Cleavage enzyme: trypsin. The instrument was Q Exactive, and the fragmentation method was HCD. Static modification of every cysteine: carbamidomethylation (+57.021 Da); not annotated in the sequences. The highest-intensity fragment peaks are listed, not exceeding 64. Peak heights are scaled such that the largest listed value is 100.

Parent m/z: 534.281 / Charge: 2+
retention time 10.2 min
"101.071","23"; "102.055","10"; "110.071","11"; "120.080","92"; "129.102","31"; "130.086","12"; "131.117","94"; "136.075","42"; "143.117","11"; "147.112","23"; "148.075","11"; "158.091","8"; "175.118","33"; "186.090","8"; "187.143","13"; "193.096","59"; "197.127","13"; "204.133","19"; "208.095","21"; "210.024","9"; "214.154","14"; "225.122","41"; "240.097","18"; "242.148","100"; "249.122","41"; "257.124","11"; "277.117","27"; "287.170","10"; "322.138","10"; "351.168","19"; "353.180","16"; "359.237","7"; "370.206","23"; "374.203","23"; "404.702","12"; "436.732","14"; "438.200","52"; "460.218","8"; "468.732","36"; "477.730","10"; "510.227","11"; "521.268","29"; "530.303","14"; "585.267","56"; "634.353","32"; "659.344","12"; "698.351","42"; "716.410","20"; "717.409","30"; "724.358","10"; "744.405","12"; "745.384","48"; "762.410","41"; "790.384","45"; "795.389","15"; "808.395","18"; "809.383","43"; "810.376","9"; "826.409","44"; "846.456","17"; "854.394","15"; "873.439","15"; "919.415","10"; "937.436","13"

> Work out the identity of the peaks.
  147.112 y1 +K
  204.133 y2 +G
  351.168 y3 +M[Oxidation]
  438.200 y4 +S
  585.267 y5 +F
  698.351 y6 +L
  826.409 y7 +Q
  242.148 b2 +LQ
  370.206 b3 +Q
  129.102 y1-H2O
  130.086 y1-NH3
  287.170 y3-CH4SO
  374.203 y4-CH4SO
  521.268 y5-CH4SO
  634.353 y6-CH4SO
  762.410 y7-CH4SO
  808.395 y7-H2O
  809.383 y7-NH3
  404.702 y7-H2O²⁺
  937.436 y8-NH3
  468.732 y8-H2O²⁺
  225.122 b2-NH3
  353.180 b3-NH3
  214.154 a2
  257.124 int. QQ
  101.071 immonium Q
  120.080 immonium F

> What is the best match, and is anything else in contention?
LQQLFSM[Oxidation]GK (high)

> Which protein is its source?
Aldehyde dehydrogenase family 3 comG (comG, Q54DG1, Dictyostelium discoideum), residues 302 to 310.

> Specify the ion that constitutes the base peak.
Peak m/z 242.148 -> b2: the first 2 residues (LQ), charge 1+.